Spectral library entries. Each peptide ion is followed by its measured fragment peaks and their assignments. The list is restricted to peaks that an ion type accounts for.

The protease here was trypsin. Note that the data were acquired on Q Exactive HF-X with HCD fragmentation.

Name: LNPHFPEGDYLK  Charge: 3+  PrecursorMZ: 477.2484
* 110.073;38 "imm. H"
* 120.083;19 "imm. F"
* 129.104;32 "y1-H2O"
* 130.088;13 "y1-NH3"
* 136.078;62 "imm. Y"
* 147.115;24 "y1"
* 200.142;24 "a2"
* 211.111;24 "b2-NH3"
* 228.138;100 "b2"
* 382.191;9 "internal PHF"
* 423.265;8 "y3"
* 553.276;16 "y9 2+"
* 595.318;10 "y5"
* 601.805;12 "y10 2+"
* 821.415;36 "y7"
* 968.485;24 "y8"
How sure: secure, 99%

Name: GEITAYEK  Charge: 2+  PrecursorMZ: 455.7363
* 102.057;12 "imm. E"
* 129.104;7 "y1-H2O"
* 130.088;6 "y1-NH3"
* 136.077;12 "imm. Y"
* 145.099;2 "internal TA-CO"
* 147.115;16 "y1"
* 159.079;75 "a2"
* 173.095;3 "internal TA"
* 187.074;67 "b2"
* 187.147;7 "internal IT-CO"
* 197.131;11 "internal IT-H2O"
* 207.116;4 "internal AY-CO"
* 215.142;17 "internal IT"
* 235.111;5 "internal AY"
* 243.137;2 "internal EI"
* 258.148;14 "y2-H2O"
* 265.121;2 "internal YE-CO"
* 268.169;8 "internal ITA-H2O"
* 272.164;3 "a3"
* 276.159;22 "y2"
* 286.181;4 "internal ITA"
* 293.117;9 "internal YE"
* 300.159;6 "b3"
* 306.161;3 "y5 2+"
* 336.160;9 "internal TAY"
* 353.696;2 "y6-H2O 2+"
* 362.702;4 "y6 2+"
* 364.154;3 "internal AYE"
* 401.209;2 "b4"
* 439.225;31 "y3"
* 446.729;3 "parent-H2O 2+"
* 449.242;2 "internal ITAY"
* 465.205;8 "internal TAYE"
* 510.263;38 "y4"
* 593.300;4 "y5-H2O"
* 611.312;100 "y5"
* 706.386;5 "y6-H2O"
* 724.397;67 "y6"
How sure: secure, 99%

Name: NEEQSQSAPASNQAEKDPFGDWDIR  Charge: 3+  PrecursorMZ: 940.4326
* 102.057;12 "imm. E"
* 175.122;16 "y1"
* 216.101;46 "a2"
* 226.086;21 "b2-H2O"
* 244.096;89 "b2"
* 288.207;87 "y2"
* 356.115;11 "b3-NH3"
* 370.180;11 "internal PASN"
* 373.141;56 "b3"
* 501.199;24 "b4"
* 588.231;15 "b5"
* 589.320;26 "y4"
* 761.367;12 "y6"
* 889.421;11 "y15 2+"
* 973.471;100 "y17 2+"
* 1005.493;60 "y8"
* 1008.989;31 "y18 2+"
* 1009.490;43 "y18 2+ M+1"
* 1052.505;44 "y19 2+"
* 1053.006;71 "y19 2+ M+1"
* 1108.032;13 "y20-NH3 2+"
* 1108.524;19 "y20-NH3 2+ M+1"
* 1120.524;13 "y9"
How sure: secure, 99%

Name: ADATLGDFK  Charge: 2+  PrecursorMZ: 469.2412
* 120.083;27 "imm. F"
* 129.104;35 "y1-H2O"
* 130.088;16 "y1-NH3"
* 145.099;6 "internal AT-CO"
* 147.115;33 "y1"
* 155.083;13 "internal AT-H2O"
* 159.079;48 "a2"
* 173.094;26 "internal AT"
* 187.074;66 "b2"
* 187.147;100 "internal TL-CO"
* 197.131;8 "internal TL-H2O"
* 215.142;17 "internal TL"
* 258.112;15 "b3"
* 276.175;6 "y2-H2O"
* 286.144;12 "internal LGD"
* 294.185;71 "y2"
* 341.150;13 "b4-H2O"
* 359.163;6 "b4"
* 409.213;11 "y3"
* 424.714;5 "y8-H2O 2+"
* 466.234;44 "y4"
* 579.321;53 "y5"
* 680.370;38 "y6"
* 733.394;7 "y7-H2O"
* 751.408;45 "y7"
* 866.437;16 "y8"
How sure: secure, 99%

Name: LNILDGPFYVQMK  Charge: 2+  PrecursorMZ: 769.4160
* 129.104;3 "y1-H2O"
* 130.088;2 "y1-NH3"
* 147.115;4 "y1"
* 199.183;7 "internal IL-CO"
* 200.142;11 "a2"
* 211.111;9 "b2-NH3"
* 227.179;4 "internal IL"
* 228.137;100 "b2"
* 261.131;3 "y2-NH3"
* 278.157;4 "y2"
* 313.227;3 "a3"
* 324.197;3 "b3-NH3"
* 341.223;32 "b3"
* 388.206;5 "y3-H2O"
* 389.189;6 "y3-NH3"
* 406.218;10 "y3"
* 456.253;3 "internal NILD"
* 505.287;9 "y4"
* 668.351;5 "y5"
* 912.476;11 "y7"
* 969.499;27 "y8"
* 1084.527;31 "y9"
* 1197.613;22 "y10"
* 1310.702;5 "y11"
How sure: secure, 99%